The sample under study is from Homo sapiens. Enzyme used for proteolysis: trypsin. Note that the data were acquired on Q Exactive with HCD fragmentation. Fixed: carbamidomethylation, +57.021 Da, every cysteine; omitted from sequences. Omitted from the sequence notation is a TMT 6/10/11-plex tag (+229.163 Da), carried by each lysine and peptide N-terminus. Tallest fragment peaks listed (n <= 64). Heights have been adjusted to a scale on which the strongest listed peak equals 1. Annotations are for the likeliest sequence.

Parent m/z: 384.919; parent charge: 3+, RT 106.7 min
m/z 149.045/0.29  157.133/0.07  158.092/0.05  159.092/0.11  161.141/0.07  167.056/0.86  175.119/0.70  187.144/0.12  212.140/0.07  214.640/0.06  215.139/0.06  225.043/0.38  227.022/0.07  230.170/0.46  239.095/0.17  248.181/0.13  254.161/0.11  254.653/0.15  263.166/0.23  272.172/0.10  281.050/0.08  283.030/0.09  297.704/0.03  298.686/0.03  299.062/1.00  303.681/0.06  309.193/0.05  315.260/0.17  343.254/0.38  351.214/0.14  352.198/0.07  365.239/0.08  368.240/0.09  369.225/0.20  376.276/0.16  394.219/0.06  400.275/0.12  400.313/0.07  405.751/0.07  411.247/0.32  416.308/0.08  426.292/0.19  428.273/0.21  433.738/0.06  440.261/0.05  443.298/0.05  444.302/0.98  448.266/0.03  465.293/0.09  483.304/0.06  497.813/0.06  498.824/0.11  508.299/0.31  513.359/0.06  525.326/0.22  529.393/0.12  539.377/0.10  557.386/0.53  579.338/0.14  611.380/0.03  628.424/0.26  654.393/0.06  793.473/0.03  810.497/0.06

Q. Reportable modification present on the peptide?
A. None.

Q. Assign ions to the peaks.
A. {"y(1) +R": 175.119, "y(3) +PR": 428.273, "y(3)^2": 214.640, "y(4) +P": 525.326, "y(4)^2": 263.166, "y(5)^2 +A": 298.686, "y(7) +TL": 810.497, "y(7)^2": 405.751, "b(1) +I": 343.254, "b(2) +T": 444.302, "b(3) +L": 557.386, "b(4) +A": 628.424, "y(1)-NH3": 158.092, "y(3)-NH3": 411.247, "y(4)-NH3": 508.299, "y(4)-NH3^2": 254.653, "y(5)-NH3": 579.338, "y(7)-NH3": 793.473, "b(2)-H2O": 426.292, "b(3)-H2O": 539.377, "a(1)": 315.260, "a(2)": 416.308, "a(3)": 529.393, "internal TL-CO": 187.144, "internal TL": 215.139, "internal PR": 254.161, "internal PPR": 351.214, "cleaved tag": 230.170}

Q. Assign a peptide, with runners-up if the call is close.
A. ITLAPPRR
Reliability: 99%
Alternatives: none